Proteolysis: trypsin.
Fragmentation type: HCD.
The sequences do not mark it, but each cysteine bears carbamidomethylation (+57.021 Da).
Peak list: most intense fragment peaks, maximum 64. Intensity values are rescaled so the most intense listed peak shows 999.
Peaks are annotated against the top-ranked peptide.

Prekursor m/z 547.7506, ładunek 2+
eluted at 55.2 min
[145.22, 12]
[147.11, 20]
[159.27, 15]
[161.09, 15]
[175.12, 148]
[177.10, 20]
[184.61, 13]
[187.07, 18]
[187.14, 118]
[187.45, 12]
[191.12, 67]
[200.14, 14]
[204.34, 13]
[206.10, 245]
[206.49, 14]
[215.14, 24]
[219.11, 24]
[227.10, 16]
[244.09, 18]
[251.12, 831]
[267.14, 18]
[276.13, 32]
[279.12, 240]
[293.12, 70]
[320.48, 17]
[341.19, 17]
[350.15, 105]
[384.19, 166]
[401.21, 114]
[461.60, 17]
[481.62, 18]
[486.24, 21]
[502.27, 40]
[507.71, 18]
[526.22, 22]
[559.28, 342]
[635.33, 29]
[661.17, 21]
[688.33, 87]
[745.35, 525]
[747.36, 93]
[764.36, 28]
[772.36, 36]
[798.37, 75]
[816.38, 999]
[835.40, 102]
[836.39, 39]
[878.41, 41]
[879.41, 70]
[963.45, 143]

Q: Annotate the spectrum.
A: 175.12 -> y1 +R | 401.21 -> y3 +PE | 502.27 -> y4 +T | 559.28 -> y5 +G | 688.33 -> y6 +E | 745.35 -> y7 +G | 816.38 -> y8 +A | 963.45 -> y9 +F | 279.12 -> b2 +MF | 350.15 -> b3 +A | 384.19 -> y3-17 | 798.37 -> y8-18 | 251.12 -> a2 | 187.07 -> GE internal | 191.12 -> FA-28 internal | 219.11 -> FA internal | 227.10 -> PE internal | 244.09 -> GEG internal | 276.13 -> FAG internal

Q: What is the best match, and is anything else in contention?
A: MFAGEGTPER
Reliability: high, 99%

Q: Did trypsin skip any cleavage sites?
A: The peptide contains none.

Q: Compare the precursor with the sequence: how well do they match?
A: Compared with the calculated m/z (547.7504), the error amounts to +0.4 ppm.

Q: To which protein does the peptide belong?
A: Fused isobutyryl-CoA mutase (icmF, A0A162G9V9, Bdellovibrio bacteriovorus), residues 581 to 590.